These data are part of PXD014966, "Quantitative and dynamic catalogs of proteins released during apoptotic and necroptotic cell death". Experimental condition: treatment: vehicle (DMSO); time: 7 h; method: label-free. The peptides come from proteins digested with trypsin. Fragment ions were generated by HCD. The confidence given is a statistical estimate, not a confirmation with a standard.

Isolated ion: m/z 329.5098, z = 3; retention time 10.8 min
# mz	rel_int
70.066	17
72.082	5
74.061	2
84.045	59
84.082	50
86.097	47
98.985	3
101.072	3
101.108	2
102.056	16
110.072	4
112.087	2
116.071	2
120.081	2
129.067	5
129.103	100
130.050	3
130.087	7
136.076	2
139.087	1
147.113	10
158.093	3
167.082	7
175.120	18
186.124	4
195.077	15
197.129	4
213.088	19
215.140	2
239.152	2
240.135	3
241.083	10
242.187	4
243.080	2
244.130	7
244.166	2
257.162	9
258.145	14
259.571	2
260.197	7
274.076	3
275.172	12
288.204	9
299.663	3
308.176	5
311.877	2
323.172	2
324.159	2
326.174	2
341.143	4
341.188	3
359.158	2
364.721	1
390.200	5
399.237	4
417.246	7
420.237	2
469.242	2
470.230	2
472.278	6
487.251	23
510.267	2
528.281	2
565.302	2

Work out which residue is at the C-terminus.
Lysine, symbol K.

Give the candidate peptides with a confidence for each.
EELKPDQK - confident

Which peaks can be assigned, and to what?
70.07 imm(P) | 74.06 y1(2+) | 84.05 imm(E-H2O) | 84.08 imm(K-NH3) | 86.10 imm(L/I) | 101.07 imm(Q) | 101.11 imm(K) | 102.06 a1 | 129.10 y1-H2O | 130.09 y1-NH3 | 147.11 y1 | 241.08 b2-H2O | 244.13 y4(2+) | 257.16 y2-H2O | 258.15 y2-NH3 | 275.17 y2 | 299.66 y5-NH3(2+) | 308.18 y5(2+) | 364.72 y6(2+) | 390.20 y3 | 420.24 y7-H2O(2+) | 469.24 y4-H2O | 470.23 y4-NH3 | 487.25 y4

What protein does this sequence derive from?
Signal recognition particle subunit SRP68 (SRP68, Q9UHB9), residues 353 to 360.

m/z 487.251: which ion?
That's y4 at m/z 487.251, in other words the last 4 residues (PDQK), charge 1+.